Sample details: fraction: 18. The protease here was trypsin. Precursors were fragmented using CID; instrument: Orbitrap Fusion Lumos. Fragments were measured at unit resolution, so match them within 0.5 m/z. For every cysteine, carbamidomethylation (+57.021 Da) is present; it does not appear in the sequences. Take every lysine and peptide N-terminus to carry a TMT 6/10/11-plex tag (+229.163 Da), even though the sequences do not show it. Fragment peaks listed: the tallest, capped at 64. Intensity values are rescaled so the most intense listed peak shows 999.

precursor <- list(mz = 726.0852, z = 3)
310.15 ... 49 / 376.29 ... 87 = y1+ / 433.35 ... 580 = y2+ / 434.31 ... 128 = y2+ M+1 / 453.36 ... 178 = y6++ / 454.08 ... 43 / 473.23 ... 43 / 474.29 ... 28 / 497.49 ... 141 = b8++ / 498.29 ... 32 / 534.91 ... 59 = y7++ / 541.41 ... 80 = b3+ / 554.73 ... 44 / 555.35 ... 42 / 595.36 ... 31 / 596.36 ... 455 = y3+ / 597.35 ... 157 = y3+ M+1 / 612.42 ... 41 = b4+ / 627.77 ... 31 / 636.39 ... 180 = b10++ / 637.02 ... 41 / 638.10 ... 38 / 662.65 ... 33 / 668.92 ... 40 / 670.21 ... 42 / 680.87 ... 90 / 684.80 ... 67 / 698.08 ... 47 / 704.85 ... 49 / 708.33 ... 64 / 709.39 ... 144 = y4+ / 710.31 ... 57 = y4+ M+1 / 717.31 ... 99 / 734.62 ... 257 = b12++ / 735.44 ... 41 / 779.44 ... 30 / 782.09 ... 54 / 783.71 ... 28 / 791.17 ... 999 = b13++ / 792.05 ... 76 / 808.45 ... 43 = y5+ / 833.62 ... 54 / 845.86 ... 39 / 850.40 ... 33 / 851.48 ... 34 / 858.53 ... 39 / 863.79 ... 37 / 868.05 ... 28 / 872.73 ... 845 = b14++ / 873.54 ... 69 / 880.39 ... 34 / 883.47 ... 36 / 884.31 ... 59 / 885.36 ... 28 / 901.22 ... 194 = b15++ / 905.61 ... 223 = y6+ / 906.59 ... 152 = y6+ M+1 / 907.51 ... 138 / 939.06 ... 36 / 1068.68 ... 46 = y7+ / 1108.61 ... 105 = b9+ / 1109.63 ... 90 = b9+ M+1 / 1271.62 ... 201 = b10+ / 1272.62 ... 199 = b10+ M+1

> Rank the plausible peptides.
TPLAGPNIDYPVLYGK
Probability: 99%
Runners-up: -

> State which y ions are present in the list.
y1, y2, y3, y4, y5, y6 and y7.

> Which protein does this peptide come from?
E3 SUMO-protein ligase PIAS4 (PIAS4, Q8N2W9), residues 99 to 114.

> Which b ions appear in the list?
b3, b4, b8, b9, b10, b12, b13, b14 and b15.

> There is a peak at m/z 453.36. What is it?
What appears at m/z 453.36 is y6++, namely the last 6 residues (PVLYGK), charge 2+.